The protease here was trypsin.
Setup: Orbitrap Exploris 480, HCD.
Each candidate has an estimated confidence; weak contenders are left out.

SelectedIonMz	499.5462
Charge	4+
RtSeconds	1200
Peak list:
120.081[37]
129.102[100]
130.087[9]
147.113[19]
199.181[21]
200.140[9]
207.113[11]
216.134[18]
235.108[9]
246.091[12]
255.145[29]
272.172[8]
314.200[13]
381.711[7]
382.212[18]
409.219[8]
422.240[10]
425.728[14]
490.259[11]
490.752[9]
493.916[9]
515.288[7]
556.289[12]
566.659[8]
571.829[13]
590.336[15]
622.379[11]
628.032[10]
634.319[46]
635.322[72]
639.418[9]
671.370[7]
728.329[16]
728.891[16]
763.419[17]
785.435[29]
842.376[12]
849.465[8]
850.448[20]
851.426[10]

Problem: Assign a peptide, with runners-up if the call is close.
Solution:
- LLAKIDAQLESGDRKPIK - near certain, 99%

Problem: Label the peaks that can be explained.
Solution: 147.113 [y1], 515.288 [y9(2+)], 571.829 [y10(2+)], 671.370 [y12(2+)], 728.891 [y13(2+)], 785.435 [y14(2+)], 566.659 [y15(3+)], 590.336 [y16(3+)], 628.032 [y17(3+)], 129.102 [y1-18], 130.087 [y1-17], 199.181 [a2]

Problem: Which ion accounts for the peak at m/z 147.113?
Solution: m/z 147.113 is y1: the last residue (K), charge 1+.

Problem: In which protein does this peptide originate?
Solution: Small ribosomal subunit protein uS19 (rpsS, B2UMT6), residues 15 to 32.

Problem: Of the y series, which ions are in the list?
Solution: y1, y9, y10, y12, y13, y14, y15, y16 and y17.

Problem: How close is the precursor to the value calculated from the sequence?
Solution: By calculation the m/z is 499.5454, which means an error of +1.6 ppm.